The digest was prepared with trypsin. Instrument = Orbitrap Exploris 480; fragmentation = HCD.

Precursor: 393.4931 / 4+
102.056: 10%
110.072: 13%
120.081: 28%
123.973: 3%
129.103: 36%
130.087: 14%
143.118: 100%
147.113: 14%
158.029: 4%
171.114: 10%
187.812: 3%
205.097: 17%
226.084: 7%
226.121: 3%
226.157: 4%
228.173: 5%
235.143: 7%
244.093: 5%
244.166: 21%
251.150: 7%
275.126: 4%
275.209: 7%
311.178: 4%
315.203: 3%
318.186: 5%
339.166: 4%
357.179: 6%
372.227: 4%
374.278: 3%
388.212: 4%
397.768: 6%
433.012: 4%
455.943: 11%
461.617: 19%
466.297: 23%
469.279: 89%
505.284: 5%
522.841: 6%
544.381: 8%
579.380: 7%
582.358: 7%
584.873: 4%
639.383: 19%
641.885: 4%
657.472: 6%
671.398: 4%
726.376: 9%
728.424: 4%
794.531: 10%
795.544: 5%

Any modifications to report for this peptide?
Modifications to report: none.

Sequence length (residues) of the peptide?
Residue count: 14.

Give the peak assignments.
102.06: E immonium | 110.07: H immonium | 129.10: y1-H2O | 130.09: y1-NH3 | 143.12: a2 | 147.11: y1 | 171.11: b2 | 275.21: y2 | 339.17: int(IEN-H2O) | 357.18: int(IEN) | 374.28: y3 | 388.21: int(IHH) | 397.77: y7^2+ | 466.30: y8^2+ | 505.28: b9-H2O^2+ | 522.84: y9^2+ | 544.38: y5 | 579.38: y10^2+ | 657.47: y6 | 794.53: y7

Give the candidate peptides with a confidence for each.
{"GIENLIHHIGIVKK": "firm, 99%"}

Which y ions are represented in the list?
y1, y2, y3, y5, y6, y7, y8, y9 and y10.